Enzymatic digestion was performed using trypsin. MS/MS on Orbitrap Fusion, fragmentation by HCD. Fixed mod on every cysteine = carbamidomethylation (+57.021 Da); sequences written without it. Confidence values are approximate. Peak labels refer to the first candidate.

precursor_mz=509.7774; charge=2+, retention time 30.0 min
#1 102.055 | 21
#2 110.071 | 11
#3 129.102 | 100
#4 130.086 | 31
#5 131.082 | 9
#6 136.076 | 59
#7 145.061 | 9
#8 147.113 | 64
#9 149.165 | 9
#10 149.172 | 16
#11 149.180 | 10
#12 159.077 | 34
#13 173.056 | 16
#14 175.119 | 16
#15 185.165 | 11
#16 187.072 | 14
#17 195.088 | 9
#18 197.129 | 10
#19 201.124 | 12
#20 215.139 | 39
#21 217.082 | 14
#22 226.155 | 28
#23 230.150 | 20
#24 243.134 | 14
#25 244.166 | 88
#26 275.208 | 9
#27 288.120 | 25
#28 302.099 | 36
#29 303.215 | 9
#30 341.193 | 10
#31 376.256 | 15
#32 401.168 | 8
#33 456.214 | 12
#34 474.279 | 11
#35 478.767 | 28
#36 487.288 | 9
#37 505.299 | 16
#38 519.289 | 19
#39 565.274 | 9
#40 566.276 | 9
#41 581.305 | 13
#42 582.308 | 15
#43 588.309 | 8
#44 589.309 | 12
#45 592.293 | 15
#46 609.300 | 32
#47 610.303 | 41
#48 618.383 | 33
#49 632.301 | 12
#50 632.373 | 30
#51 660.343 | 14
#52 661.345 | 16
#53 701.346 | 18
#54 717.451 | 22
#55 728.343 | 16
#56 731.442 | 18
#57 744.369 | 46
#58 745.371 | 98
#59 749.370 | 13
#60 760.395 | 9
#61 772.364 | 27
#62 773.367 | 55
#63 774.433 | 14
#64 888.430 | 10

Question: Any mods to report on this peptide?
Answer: Modifications to report: none.

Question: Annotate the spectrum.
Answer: 147.11 [y1 +K] | 303.22 [y2 +R] | 519.29 [y4 +TD] | 632.37 [y5 +L] | 731.44 [y6 +V] | 159.08 [b2 +TG] | 288.12 [b3 +E] | 129.10 [y1-H2O] | 130.09 [y1-NH3] | 131.08 [a2] | 102.06 [imm(E)]

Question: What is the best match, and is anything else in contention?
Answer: TGEVLTDRK
How sure: strong
Also possible: n/a

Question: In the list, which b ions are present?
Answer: b2 and b3.

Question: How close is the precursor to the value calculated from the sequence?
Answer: Compared with the calculated m/z (509.7800), the error amounts to -5.1 ppm.

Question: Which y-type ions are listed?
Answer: y1, y2, y4, y5 and y6.

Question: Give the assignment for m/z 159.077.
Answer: At m/z 159.077: b2, corresponding to the first 2 residues (TG), charge 1+.